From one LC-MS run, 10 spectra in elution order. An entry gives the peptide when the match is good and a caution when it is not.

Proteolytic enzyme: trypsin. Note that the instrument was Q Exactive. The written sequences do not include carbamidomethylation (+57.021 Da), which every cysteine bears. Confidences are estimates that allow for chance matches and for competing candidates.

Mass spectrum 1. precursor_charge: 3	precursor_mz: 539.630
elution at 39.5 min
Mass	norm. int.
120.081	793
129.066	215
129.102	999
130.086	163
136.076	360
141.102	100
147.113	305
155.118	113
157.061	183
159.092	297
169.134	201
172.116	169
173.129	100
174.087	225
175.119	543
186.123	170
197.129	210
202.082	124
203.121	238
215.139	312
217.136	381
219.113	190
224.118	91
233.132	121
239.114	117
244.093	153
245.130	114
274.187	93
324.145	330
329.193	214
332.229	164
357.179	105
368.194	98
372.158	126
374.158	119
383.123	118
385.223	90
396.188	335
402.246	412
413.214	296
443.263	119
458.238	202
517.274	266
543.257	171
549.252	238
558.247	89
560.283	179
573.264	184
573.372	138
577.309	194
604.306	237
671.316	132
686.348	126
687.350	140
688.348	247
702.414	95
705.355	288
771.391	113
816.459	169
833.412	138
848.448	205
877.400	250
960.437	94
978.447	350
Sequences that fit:
1. [Delta:H(2)C(2)]-KGSNFQLNELQGKK, probability 80%
Assignments:
120.081  imm F
129.102  y1-18
130.086  y1-17
147.113  y1
155.118  b1
332.229  y3
357.179  internal LNE
396.188  b4-17
413.214  b4
443.263  y4-17
458.238  b8^2
543.257  b5-17
560.283  b5
573.372  y5
671.316  b6-17
688.348  b6
702.414  y6
816.459  y7

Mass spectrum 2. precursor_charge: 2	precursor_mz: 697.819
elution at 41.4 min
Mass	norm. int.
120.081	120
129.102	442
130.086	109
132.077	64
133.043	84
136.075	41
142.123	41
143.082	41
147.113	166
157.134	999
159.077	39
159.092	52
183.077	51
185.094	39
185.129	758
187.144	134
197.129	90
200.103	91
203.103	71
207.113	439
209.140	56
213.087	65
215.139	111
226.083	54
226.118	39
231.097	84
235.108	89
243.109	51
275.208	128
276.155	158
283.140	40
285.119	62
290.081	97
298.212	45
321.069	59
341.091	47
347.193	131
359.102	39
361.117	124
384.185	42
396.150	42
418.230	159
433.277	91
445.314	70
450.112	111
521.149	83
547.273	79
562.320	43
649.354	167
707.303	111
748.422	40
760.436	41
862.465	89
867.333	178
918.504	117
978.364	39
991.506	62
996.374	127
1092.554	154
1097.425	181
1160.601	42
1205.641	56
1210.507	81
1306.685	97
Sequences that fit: no reliable match

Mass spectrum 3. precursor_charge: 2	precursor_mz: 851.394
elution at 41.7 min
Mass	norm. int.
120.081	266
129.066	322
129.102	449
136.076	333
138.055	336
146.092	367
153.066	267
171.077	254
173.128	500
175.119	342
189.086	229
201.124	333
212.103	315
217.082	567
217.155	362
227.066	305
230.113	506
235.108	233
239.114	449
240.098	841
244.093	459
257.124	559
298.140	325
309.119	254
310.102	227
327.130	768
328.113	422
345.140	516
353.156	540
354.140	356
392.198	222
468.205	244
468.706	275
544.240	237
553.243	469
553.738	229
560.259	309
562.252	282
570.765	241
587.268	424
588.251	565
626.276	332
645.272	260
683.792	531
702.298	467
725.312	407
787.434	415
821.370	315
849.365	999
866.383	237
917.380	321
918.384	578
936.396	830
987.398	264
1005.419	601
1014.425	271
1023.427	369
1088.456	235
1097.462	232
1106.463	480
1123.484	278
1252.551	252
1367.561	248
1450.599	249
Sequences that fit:
1. QQNPHGGFSSTQDTVV, probability 60%
Assignments:
120.081  imm F
171.077  internal ST-18
173.128  internal TV-28
189.086  internal ST
201.124  internal TV
212.103  internal NP
217.082  internal DT
217.155  y2
230.113  internal TQ
235.108  internal FS
239.114  b2-18
240.098  b2-17
244.093  internal QD
257.124  b2
327.130  internal TQD-18
345.140  internal TQD
353.156  b3-18
354.140  b3-17
468.205  b9-18^2
468.706  b9-17^2
562.252  b11-18^2
587.268  b5-18
588.251  b5-17
626.276  b12-18^2
645.272  b6-17
683.792  b13-18^2
702.298  b7-17
849.365  b8-17
866.383  b8
936.396  b9-17
1023.427  b10-17
1123.484  b11-18
1252.551  b12-17
1367.561  b13-17

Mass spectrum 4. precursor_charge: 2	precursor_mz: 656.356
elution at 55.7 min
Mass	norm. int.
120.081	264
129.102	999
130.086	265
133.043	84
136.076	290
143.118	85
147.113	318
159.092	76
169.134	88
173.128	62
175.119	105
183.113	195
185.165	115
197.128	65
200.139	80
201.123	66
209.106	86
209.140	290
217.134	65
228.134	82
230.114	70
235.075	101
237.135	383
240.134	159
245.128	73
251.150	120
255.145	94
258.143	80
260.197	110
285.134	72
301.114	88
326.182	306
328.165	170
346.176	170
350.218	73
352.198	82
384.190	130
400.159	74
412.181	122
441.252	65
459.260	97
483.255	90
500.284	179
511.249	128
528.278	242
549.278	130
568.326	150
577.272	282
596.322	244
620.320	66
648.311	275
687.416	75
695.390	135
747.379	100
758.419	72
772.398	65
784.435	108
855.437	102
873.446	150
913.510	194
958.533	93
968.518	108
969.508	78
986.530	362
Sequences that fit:
1. KEGNVPFTLHVA, probability 85%
Modifications: none | Chemical formula: C60H94N16O17 | Theoretical neutral mass: 1310.6983 Da | Matched intensity: 37% | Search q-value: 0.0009 | Order not shown by the fragments: K1-E2, G3-V5, P6-F7, H10-A12
Assignments:
120.081  imm F
240.134  b2-18
258.143  b2
301.114  internal EGN
326.182  y3
328.165  internal PFT-18
346.176  internal PFT
350.218  internal LHV
352.198  internal TLH
412.181  b4-17
459.260  internal PFTL
500.284  a5
511.249  b5-17
528.278  b5
596.322  internal PFTLH
695.390  internal PFTLHV
772.398  b7
784.435  y7
855.437  b8-18
873.446  b8
958.533  a9
968.518  b9-18
969.508  b9-17
986.530  b9

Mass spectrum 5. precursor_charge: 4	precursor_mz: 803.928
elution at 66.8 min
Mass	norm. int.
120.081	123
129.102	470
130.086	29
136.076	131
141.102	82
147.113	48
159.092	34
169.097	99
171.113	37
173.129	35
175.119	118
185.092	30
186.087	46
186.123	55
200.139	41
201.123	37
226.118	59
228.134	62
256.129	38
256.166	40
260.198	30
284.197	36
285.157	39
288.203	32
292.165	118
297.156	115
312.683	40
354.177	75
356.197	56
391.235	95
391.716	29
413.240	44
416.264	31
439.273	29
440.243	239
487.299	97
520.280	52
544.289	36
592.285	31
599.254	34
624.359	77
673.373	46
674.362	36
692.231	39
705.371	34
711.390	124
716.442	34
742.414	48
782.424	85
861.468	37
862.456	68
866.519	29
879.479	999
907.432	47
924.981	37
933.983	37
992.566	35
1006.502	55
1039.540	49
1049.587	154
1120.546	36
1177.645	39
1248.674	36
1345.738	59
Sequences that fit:
1. YKVENCLVNKVNLGFSPAQGLPASHAQLR selected as M+2, probability 95%
Modifications: only the fixed ones | Chemical formula: C142H228N42O41S | Theoretical neutral mass: 3209.6768 Da | Matched intensity: 75% | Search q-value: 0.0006 | Order not shown by the fragments: Y1-K2, N5-L7, K10-V11, N12-S16
Assignments:
120.081  imm F
136.076  imm Y
141.102  internal PA-28
169.097  internal PA
171.113  internal LG
175.119  y1
185.092  internal SP
186.087  internal QG
200.139  internal NL-28
228.134  internal NL
256.129  internal SPA
285.157  internal NLG
288.203  y2
292.165  b2
297.156  internal PAQ
312.683  y5^2
354.177  internal PAQG
356.197  y6^2
391.235  b3
391.716  y7^2
416.264  y3
440.243  y8^2
487.299  y4
520.280  b4
592.285  internal PASHAQ
624.359  y5
673.373  y13^2
674.362  b11^2
711.390  y6
782.424  y7
861.468  y8-18
862.456  y8-17
879.479  y8
907.432  b7
924.981  b16-17^2
992.566  y9
1006.502  b8
1049.587  y10
1120.546  b9
1177.645  y11
1248.674  y12
1345.738  y13

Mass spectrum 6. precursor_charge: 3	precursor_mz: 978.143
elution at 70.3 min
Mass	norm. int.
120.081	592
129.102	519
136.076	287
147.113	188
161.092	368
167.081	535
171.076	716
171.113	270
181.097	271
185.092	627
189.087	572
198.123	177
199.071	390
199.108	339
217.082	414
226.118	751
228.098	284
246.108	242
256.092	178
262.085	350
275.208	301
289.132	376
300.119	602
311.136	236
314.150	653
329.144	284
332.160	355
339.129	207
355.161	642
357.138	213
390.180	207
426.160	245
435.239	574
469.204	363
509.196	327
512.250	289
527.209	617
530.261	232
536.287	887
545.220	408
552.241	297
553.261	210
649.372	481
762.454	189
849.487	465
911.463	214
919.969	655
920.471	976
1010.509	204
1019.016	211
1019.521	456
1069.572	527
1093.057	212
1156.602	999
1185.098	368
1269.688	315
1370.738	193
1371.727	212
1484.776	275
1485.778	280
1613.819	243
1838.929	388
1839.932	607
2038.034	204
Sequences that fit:
1. TSESGTPSFPTPQENTISGYSLLTCKK selected as M+2, probability 95%
Modifications: only the fixed ones | Chemical formula: C126H200N32O46S | Theoretical neutral mass: 2929.4015 Da | Matched intensity: 85% | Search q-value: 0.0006 | Order not shown by the fragments: T1-S2, E3-F9, P10-T11, P12-Q13, G19-Y20
Assignments:
120.081  imm F
129.102  y1-18
136.076  imm Y
147.113  y1
161.092  a2
167.081  internal PS-18
171.076  b2-18
171.113  internal TP-28
181.097  internal TP-18
185.092  internal PS
189.087  b2
198.123  internal PQ-28
199.071  internal SE-18
199.108  internal TP
217.082  internal SE
226.118  internal PQ
228.098  internal SGT-18
246.108  internal SGT
262.085  internal TC
275.208  y2
289.132  internal CK
300.119  b3-18
314.150  internal PSF-18
332.160  internal PSF
355.161  internal PQE
390.180  internal TCK
435.239  y3
469.204  internal PQEN
530.261  internal PSFPT
536.287  y4
545.220  b6-18
553.261  internal PTPQE
649.372  y5
762.454  y6
849.487  y7
911.463  y16-17^2
919.969  y16^2
920.471  y16^2 M+1
1010.509  y18-17^2
1019.016  y18^2
1019.521  y18^2 M+1
1069.572  y9
1156.602  y10
1269.688  y11
1370.738  y12
1484.776  y13
1485.778  y13 M+1
1613.819  y14
1838.929  y16
1839.932  y16 M+1

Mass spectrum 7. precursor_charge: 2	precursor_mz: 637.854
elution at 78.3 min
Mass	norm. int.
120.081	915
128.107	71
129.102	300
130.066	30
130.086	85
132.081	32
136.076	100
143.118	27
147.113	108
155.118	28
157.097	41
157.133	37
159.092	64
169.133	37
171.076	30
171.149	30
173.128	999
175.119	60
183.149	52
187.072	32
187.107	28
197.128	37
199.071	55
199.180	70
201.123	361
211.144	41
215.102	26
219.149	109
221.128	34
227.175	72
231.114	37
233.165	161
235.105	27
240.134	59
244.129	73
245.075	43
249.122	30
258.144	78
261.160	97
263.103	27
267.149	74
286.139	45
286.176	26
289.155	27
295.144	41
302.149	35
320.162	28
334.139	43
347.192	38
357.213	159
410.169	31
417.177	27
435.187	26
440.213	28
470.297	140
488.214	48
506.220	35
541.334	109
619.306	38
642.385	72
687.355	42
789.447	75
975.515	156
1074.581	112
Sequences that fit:
1. TVVGEFTALLD[Dehydrated]K, probability 90%
Modifications: dehydration on D11 | Chemical formula: C59H95N13O18 | Theoretical neutral mass: 1273.6918 Da | Matched intensity: 70% | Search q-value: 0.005 | Order not shown by the fragments: T1-V2
Assignments:
120.081  imm F
129.102  y1-18
130.086  y1-17
147.113  y1
157.097  internal VG
173.128  a2
187.072  internal GE
199.180  internal LL-28
201.123  b2
221.128  internal FT-28
227.175  internal LL
231.114  internal FT-18
244.129  y2
249.122  internal FT
286.139  internal VGE
286.176  internal TAL
302.149  internal FTA-18
320.162  internal FTA
334.139  internal GEF
357.213  b4
435.187  internal GEFT
470.297  y4
541.334  y5
642.385  y6
789.447  y7
975.515  y9
1074.581  y10

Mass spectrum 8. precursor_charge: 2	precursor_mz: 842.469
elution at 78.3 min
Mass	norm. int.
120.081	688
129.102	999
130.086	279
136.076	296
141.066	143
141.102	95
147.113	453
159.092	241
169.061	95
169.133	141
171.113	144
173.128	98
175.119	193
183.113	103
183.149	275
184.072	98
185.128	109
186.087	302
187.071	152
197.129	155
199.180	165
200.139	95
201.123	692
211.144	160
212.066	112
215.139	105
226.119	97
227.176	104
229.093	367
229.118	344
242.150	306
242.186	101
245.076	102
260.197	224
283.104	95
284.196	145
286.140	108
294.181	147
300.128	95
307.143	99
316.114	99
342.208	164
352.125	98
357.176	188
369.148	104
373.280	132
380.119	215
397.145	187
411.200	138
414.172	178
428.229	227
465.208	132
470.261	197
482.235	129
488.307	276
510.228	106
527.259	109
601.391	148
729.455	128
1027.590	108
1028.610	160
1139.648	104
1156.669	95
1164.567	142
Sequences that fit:
1. ANNNIQWLQIDLLK selected as M+1, probability 99%
Modifications: none | Chemical formula: C76H123N21O22 | Theoretical neutral mass: 1681.9152 Da | Matched intensity: 42% | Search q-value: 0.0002 | Order not shown by the fragments: A1-N2, W7-L8
Assignments:
129.102  y1-18
130.086  y1-17
147.113  y1
159.092  imm W
169.061  b2-17
186.087  b2
242.186  y2-18
260.197  y2
283.104  b3-17
300.128  b3
357.176  internal QID
373.280  y3
397.145  b4-17
414.172  b4
428.229  internal IQW
470.261  internal LQID
488.307  y4
510.228  b5-17
527.259  b5
601.391  y5
729.455  y6
1028.610  y8
1139.648  y9-17
1156.669  y9

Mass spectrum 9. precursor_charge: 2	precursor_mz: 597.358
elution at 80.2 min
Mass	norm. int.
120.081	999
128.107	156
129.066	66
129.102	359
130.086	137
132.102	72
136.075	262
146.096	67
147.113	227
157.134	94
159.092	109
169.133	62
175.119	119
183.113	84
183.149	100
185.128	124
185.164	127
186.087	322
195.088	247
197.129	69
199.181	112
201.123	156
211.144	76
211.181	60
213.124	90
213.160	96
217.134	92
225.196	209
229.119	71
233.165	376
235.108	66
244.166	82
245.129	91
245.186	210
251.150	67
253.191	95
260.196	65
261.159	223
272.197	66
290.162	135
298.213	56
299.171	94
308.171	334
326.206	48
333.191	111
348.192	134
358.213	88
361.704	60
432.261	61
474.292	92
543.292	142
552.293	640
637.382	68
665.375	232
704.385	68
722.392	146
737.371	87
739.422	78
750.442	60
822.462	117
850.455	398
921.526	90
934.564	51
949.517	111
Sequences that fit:
1. HGIPFLGQVLL, probability 99%
Modifications: none | Chemical formula: C58H92N14O13 | Theoretical neutral mass: 1192.6968 Da | Matched intensity: 45% | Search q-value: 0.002 | Order not shown by the fragments: H1-G2, P4-F5
Assignments:
120.081  imm F
132.102  y1
195.088  b2
245.186  y2
290.162  b3-18
299.171  internal LGQ
308.171  b3
333.191  b6^2
358.213  internal IPF
361.704  b7^2
543.292  internal PFLGQ
552.293  b5
637.382  a6
665.375  b6
704.385  b7-18
722.392  b7
822.462  a8
850.455  b8
921.526  a9
949.517  b9

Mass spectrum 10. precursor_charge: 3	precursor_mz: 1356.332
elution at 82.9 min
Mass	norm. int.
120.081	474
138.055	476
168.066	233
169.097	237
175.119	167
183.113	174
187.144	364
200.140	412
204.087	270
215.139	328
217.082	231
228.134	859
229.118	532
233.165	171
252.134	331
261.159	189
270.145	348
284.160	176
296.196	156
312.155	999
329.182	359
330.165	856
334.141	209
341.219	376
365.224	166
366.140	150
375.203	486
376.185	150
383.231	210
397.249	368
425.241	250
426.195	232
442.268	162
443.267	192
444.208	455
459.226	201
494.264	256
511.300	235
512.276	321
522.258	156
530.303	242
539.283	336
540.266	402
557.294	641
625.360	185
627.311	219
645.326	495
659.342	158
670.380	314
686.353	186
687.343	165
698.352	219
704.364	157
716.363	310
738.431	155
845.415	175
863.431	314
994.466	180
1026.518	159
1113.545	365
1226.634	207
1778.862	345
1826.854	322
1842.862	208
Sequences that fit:
1. IDTINLFPATLFDAFMVAQNPGEWM[Oxidation]LSCQNLNHLK selected as M+2, probability 65%
2. IDTINLFPATLFDAFM[Oxidation]VAQNPGEWMLSCQNLNHLK selected as M+2, probability 15%
3. IDTINLFPATLFDAFMVAQNPGEW[Oxidation]MLSCQNLNHLK selected as M+2, probability 5%
Localization is not certain.
Assignments under the best match:
120.081  imm F
229.118  b2
252.134  internal PAT-18
270.145  internal PAT
312.155  b3-18
329.182  internal TIN
330.165  b3
334.141  internal FDA
341.219  internal INL
375.203  internal NLF
376.185  internal LFD
383.231  internal PATL
397.249  y3
425.241  b4-18
442.268  internal TINL
444.208  internal DTIN
494.264  y4-17
511.300  y4
539.283  b5-18
540.266  b5-17
557.294  b5
645.326  internal PATLFD
670.380  b6
687.343  y11^2
738.431  y6
1026.518  y8
1113.545  y9
1226.634  y10
1778.862  y15-64
1842.862  y15